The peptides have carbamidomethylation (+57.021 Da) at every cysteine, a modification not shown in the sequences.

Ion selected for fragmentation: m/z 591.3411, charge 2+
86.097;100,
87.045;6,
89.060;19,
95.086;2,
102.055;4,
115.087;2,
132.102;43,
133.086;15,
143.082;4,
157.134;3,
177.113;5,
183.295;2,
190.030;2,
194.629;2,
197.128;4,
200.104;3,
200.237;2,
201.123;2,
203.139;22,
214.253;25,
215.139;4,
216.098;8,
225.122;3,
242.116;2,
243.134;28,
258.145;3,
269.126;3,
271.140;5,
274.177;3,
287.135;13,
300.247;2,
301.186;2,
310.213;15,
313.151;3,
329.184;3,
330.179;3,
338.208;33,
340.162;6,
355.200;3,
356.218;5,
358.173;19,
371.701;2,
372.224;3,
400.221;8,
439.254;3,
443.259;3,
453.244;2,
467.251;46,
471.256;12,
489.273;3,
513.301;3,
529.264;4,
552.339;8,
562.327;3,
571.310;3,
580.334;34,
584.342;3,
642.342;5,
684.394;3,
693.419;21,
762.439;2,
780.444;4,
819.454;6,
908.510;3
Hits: none found
Precursor neutral mass: 1180.668 Da

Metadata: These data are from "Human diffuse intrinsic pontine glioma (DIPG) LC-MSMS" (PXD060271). The sample material stems from Homo sapiens. The peptides result from digestion with trypsin. Acquisition: HCD on Q Exactive HF.